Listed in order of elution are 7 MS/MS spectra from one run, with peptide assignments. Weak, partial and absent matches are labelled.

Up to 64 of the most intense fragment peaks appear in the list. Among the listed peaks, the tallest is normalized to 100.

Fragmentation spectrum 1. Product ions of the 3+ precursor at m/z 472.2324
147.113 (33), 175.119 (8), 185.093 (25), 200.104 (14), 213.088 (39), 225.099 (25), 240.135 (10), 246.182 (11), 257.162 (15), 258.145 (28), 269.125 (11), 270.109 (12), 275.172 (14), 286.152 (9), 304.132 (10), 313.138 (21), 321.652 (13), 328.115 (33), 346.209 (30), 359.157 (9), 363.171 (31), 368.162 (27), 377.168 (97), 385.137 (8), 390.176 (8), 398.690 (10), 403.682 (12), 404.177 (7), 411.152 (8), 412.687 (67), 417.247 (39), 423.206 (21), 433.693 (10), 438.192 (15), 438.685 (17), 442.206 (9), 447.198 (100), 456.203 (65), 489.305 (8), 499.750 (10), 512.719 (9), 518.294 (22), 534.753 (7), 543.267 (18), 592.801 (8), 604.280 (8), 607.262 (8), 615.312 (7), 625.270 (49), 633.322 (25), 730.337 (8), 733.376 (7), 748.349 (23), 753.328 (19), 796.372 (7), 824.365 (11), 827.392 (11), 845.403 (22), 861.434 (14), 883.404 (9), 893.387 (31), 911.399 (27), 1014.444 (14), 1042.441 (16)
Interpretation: ETVSHQEDGSVVK, 90%
Precursor neutral mass: 1413.675 Da
Residues the ladder does not order: E1-T2, E7-D8, G9-V11
Assignments: [(147.113, "y1"), (213.088, "b2-H2O"), (246.182, "y2"), (489.305, "y5"), (499.750, "y9++"), (534.753, "y10-NH3++"), (543.267, "y10++"), (592.801, "y11++"), (733.376, "y7"), (861.434, "y8")]
Probable second peptide in the scan: ERHSDQASMPDDTAAQK, charge 4, m/z 472.46; its peaks: y2 275.172, b2 286.152, y3 346.209, y4 417.247, y5 518.294, b5 625.270, y6 633.322, y7 748.349, b6 753.328, b7 824.365, y8 845.403, b8 911.399, b9 1042.441

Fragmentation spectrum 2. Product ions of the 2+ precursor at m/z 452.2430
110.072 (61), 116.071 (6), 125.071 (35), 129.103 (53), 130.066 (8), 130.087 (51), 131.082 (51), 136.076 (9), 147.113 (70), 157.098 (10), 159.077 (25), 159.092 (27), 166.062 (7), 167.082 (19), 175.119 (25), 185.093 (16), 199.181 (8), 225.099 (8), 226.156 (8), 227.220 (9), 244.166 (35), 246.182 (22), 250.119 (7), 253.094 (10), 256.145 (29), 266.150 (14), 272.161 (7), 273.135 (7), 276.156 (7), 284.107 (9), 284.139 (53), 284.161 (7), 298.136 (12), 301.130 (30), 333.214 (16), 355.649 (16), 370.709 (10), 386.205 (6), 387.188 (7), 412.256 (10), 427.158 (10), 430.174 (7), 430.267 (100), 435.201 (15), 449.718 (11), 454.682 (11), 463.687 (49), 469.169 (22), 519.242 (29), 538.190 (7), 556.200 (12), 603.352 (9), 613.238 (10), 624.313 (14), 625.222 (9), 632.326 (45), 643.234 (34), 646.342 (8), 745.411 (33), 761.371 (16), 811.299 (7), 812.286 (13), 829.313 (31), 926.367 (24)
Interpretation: SALLDQEK, 85%
Precursor neutral mass: 902.471 Da
Residues the ladder does not order: S1-A2, D5-Q6
Assignments: [(129.103, "y1-H2O"), (130.087, "y1-NH3"), (131.082, "a2"), (147.113, "y1"), (159.077, "b2"), (244.166, "a3"), (272.161, "b3"), (276.156, "y2"), (386.205, "y3-H2O"), (387.188, "y3-NH3"), (519.242, "y4"), (632.326, "y5"), (745.411, "y6")]

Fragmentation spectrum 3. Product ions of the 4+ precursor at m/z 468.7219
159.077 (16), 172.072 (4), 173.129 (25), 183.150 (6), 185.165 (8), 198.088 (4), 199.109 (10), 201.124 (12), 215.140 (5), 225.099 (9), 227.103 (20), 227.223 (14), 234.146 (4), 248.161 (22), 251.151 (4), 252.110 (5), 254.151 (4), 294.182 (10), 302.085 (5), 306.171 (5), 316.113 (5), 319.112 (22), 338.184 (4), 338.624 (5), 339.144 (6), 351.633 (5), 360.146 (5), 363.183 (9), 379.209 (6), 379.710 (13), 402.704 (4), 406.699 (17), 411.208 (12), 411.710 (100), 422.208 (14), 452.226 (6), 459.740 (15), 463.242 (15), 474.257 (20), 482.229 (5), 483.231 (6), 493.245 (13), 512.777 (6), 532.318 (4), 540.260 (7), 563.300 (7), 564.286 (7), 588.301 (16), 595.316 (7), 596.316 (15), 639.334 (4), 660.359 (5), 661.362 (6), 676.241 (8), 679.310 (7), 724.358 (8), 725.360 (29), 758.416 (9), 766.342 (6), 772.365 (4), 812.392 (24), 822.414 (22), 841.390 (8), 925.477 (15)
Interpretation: no reliable match
Precursor neutral mass: 1870.858 Da
Part of the spectrum fits: ASLHMVSDAAGSMK, charge 3, m/z 468.89; its peaks: b2 159.077, y4 422.208, y5 493.245, b5 540.260, y7 679.310, y8 766.342, b8 841.390

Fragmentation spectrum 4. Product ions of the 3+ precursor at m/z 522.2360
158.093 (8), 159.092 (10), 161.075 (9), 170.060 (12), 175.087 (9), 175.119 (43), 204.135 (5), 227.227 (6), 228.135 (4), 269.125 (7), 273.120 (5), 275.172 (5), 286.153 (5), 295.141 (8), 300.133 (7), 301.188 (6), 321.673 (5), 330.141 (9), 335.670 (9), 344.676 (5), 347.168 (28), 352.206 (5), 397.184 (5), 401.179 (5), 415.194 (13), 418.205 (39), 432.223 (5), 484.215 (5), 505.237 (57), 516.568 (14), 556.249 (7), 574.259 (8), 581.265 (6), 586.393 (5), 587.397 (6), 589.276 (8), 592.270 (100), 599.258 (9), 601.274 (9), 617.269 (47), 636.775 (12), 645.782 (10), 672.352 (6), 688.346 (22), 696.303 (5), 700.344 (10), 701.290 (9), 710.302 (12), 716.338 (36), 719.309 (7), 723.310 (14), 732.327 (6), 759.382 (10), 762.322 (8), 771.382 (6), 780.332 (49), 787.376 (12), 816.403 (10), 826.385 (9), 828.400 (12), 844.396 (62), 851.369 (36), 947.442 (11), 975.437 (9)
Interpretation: ERERSWMDADNR, 30%
Precursor neutral mass: 1563.686 Da
Assignments: [(158.093, "y1-NH3"), (159.092, "immonium W"), (175.119, "y1"), (269.125, "b2-NH3"), (286.153, "b2"), (397.184, "b3-H2O"), (415.194, "b3"), (516.568, "precursor-NH3+++"), (581.265, "b9++"), (826.385, "b6-H2O"), (844.396, "b6"), (975.437, "b7")]

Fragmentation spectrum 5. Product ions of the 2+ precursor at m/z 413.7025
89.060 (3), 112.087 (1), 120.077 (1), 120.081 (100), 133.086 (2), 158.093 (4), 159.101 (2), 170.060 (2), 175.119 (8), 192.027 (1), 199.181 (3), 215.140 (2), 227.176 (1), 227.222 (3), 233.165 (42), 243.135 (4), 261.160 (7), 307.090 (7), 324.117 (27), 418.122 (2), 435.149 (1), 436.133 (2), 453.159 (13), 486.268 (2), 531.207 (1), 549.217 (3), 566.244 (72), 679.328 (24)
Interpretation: unidentified
Precursor neutral mass: 825.390 Da

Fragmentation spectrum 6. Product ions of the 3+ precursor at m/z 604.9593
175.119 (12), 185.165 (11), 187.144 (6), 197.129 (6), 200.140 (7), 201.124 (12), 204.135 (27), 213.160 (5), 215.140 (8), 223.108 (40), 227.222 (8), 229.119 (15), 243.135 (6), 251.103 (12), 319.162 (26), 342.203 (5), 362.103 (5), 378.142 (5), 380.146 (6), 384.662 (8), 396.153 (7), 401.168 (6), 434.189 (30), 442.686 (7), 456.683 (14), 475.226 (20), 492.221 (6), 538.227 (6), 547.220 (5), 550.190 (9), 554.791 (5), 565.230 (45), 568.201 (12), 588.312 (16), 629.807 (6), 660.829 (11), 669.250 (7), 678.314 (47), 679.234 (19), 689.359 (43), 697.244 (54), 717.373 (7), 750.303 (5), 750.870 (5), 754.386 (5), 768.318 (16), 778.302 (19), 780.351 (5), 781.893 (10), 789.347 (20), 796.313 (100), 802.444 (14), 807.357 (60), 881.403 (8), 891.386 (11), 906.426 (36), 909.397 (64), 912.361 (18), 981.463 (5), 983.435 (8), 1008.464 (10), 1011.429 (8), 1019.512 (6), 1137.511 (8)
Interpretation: unidentified
Precursor neutral mass: 1811.856 Da

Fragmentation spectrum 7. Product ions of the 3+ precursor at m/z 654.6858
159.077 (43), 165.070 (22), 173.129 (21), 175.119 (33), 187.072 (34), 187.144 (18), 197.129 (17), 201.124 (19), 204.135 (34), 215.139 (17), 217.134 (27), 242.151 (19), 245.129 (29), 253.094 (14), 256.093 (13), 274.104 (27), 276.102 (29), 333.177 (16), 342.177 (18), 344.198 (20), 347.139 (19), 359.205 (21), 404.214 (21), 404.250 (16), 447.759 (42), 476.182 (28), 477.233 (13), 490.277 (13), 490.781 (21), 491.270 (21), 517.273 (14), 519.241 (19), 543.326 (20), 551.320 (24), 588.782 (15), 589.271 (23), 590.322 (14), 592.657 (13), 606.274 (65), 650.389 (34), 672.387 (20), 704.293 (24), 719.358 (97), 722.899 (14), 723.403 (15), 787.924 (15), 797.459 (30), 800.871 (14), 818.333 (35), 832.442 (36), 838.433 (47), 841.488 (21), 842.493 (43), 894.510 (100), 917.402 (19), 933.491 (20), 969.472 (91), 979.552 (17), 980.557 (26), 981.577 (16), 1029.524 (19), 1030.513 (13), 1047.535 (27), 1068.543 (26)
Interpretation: KPSPLEEGMVPFVFVGTK, 90%
Precursor neutral mass: 1961.036 Da
Residues the ladder does not order: K1-G8, V15-K18
Assignments: [(344.198, "int(VPF)"), (404.250, "y4"), (447.759, "y8++"), (491.270, "int(PFVF)"), (551.320, "y5"), (650.389, "y6"), (797.459, "y7"), (838.433, "b8"), (894.510, "y8"), (969.472, "b9"), (1068.543, "b10")]
Probable second peptide in the scan: M(ox)QAELDNVNTLLSDAEGK, charge 3, m/z 655.32; its peaks: y2 204.135, b2 276.102, y3 333.177, b3 347.139, y4 404.214, b4 476.182, y5 519.241, b5 589.271, y6 606.274, b6 704.293, y7 719.358, b7 818.333, y8 832.442, b8 917.402, y9 933.491, y10 1047.535

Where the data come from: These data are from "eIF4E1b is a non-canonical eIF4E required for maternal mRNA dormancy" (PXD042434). The origin of the sample is Danio rerio. Digestion: trypsin. Peptides were fragmented with HCD.